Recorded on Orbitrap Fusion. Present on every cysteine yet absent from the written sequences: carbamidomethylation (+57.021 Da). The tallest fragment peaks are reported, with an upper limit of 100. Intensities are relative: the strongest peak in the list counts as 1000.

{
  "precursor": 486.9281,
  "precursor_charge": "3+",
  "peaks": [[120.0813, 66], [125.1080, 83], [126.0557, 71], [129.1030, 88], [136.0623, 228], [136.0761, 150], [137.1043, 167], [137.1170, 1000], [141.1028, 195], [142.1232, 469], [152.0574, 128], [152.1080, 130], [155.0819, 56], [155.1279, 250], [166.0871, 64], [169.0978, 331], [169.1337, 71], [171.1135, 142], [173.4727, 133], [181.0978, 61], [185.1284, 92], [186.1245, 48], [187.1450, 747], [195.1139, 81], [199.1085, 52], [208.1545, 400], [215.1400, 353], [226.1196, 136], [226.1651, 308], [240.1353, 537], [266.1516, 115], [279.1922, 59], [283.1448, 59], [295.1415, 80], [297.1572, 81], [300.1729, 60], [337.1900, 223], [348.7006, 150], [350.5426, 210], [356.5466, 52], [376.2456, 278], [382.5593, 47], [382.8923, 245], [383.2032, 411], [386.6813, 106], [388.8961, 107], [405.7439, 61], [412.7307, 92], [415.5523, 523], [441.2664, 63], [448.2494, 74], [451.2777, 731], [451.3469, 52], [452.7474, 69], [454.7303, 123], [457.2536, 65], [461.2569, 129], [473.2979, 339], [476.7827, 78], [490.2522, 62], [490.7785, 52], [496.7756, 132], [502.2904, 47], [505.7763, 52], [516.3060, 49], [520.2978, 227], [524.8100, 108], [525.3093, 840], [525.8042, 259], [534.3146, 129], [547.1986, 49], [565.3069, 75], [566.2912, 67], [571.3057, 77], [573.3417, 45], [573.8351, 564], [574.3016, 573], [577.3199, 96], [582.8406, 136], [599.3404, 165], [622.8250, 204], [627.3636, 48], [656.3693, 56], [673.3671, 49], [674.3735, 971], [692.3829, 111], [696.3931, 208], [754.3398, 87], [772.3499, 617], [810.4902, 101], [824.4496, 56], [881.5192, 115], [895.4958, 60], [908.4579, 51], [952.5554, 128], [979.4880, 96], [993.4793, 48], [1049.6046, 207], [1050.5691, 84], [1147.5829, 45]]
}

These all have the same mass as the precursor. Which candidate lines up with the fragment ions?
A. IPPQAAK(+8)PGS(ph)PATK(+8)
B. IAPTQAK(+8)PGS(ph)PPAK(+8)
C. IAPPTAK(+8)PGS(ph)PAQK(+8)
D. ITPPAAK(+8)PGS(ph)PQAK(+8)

D: ITPPAAK(+8)PGS(ph)PQAK(+8). b and y ions matched to peaks: 2 for A, 4 for B, 10 for C and 13 for D.

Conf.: 99%
What each peak is: 137.12 (y1-H2O), 155.08 (int. PG), 155.13 (y1), 169.10 (y3-NH3^2), 171.11 (int. TP-CO), 181.10 (int. TP-H2O), 187.15 (a2), 195.11 (int. PP), 199.11 (int. TP), 208.15 (y2-H2O), 215.14 (b2), 226.12 (int. PQ), 226.17 (y2), 240.14 (int. PAA), 266.15 (int. PPA), 279.19 (int. AAK(+8)), 297.16 (int. PQA), 337.19 (y3-NH3), 376.25 (int. PAAK(+8)), 383.20 (y11^3), 386.68 (y7^2), 405.74 (y8-H3PO4^2), 415.55 (y12^3), 441.27 (y9-H3PO4^2), 451.28 (y4), 454.73 (y8^2), 473.30 (int. PPAAK(+8)), 476.78 (y10-H3PO4^2), 490.25 (y9^2), 520.30 (y5-H3PO4), 525.31 (y11-H3PO4^2), 525.80 (y11-H3PO4^2 iso1), 547.20 (int. PGS(ph)PQ), 565.31 (y11-H2O^2), 573.84 (y12-H3PO4^2), 574.30 (y11^2), 577.32 (y6-H3PO4), 622.83 (y12^2), 674.37 (y7-H3PO4), 754.34 (y7-H2O), 772.35 (y7), 810.49 (y8-H3PO4), 881.52 (y9-H3PO4), 908.46 (y8), 952.56 (y10-H3PO4), 979.49 (y9), 1049.60 (y11-H3PO4), 1147.58 (y11)